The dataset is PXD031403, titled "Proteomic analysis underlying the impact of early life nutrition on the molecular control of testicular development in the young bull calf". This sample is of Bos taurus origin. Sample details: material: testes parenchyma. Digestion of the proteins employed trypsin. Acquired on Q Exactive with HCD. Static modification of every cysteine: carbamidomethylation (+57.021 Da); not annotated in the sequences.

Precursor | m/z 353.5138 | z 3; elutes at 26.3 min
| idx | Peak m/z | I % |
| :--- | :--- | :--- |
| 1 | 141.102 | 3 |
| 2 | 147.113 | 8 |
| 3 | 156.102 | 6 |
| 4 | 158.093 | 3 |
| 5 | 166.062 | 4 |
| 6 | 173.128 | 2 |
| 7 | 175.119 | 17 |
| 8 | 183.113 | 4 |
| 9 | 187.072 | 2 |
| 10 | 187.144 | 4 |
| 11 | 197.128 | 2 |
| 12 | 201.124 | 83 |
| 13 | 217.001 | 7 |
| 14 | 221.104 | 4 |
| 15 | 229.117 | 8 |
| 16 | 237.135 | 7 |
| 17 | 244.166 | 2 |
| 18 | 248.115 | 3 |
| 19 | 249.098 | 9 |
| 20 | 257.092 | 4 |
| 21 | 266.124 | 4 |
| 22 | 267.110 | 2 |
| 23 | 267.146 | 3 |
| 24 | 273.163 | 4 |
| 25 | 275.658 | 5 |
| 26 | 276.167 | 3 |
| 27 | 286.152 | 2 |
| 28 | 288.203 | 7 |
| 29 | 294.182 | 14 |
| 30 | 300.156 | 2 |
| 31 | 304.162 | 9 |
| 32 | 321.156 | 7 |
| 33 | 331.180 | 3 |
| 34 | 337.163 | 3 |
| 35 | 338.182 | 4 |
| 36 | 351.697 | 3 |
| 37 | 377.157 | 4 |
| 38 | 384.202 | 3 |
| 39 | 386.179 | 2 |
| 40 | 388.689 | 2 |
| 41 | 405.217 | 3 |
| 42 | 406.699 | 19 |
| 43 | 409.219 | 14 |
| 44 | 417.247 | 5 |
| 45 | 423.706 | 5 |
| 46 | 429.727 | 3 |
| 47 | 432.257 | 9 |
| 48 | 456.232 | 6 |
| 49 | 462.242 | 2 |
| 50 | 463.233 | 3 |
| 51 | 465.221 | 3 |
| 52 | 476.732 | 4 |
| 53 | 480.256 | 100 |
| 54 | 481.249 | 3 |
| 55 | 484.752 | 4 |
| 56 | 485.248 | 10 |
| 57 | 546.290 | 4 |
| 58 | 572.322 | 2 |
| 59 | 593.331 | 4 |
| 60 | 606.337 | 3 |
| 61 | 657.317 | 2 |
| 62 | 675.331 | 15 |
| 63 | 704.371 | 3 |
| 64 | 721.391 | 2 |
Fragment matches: 158.093 is y1-NH3 | 175.119 is y1 | 286.152 is y2-H2O | 304.162 is y2 | 384.202 is b3 | 406.699 is y6^2 | 417.247 is y3 | 456.232 is y7^2 | 546.290 is y4 | 657.317 is y5-H2O | 675.331 is y5
First choice: FVHEEIER [0.99]
Mods: none; Formula: C47H71N13O15; Theoretical neutral mass: 1057.5193 Da; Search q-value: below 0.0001